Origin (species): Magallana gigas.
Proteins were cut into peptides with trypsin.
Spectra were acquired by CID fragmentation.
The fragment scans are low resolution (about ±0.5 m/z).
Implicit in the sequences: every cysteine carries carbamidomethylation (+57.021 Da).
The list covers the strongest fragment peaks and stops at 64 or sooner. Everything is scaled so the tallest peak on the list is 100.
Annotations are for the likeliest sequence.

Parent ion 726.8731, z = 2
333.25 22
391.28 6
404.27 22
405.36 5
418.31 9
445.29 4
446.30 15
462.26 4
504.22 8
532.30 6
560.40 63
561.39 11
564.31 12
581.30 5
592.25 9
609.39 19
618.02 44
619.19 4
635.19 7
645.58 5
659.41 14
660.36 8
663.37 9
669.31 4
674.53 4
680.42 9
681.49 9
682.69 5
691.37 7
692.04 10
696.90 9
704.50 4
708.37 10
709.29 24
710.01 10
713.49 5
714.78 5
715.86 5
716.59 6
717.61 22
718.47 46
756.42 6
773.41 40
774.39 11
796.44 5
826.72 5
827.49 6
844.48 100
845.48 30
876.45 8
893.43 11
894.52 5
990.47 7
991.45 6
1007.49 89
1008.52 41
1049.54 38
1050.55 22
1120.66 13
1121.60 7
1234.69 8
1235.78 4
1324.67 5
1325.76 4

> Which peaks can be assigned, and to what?
| m/z | ion |
|---|---|
| 404.27 | y3+ +PCK |
| 560.40 | y4+ +R |
| 659.41 | y5+ +V |
| 773.41 | y6+ +N |
| 844.48 | y7+ +A |
| 1007.49 | y8+ +Y |
| 504.22 | y8++ |
| 1120.66 | y9+ +L |
| 1234.69 | y10+ +N |
| 618.02 | y10++ |
| 691.37 | y11++ +F |
| 333.25 | b3+ +AFN |
| 446.30 | b4+ +L |
| 609.39 | b5+ +Y |
| 680.42 | b6+ +A |
| 893.43 | b8+ +NV |
| 1049.54 | b9+ +R |
| 756.42 | y6-NH3+ |
| 827.49 | y7-NH3+ |
| 990.47 | y8-NH3+ |
| 592.25 | b5-NH3+ |
| 663.37 | b6-NH3+ |
| 876.45 | b8-NH3+ |
| 418.31 | a4+ |
| 581.30 | a5+ |
| 405.36 | y3+ 13C |
| 561.39 | y4+ 13C |
| 660.36 | y5+ 13C |
| 774.39 | y6+ 13C |
| 845.48 | y7+ 13C |
| 894.52 | b8+ 13C |
| 991.45 | y8-NH3+ 13C |
| 1008.52 | y8+ 13C |
| 1050.55 | b9+ 13C |
| 1121.60 | y9+ 13C |
| 1235.78 | y10+ 13C |

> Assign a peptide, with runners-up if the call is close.
AFNLYANVRPCK, high

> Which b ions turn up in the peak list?
b3, b4, b5, b6, b8 and b9.

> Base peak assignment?
At m/z 844.48: y7+, corresponding to the last 7 residues (ANVRPCK), charge 1+.

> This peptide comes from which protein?
Isocitrate dehydrogenase [NAD] subunit, mitochondrial (A0A8W8HLL3), residues 118 to 129 (shared; other genes: 5).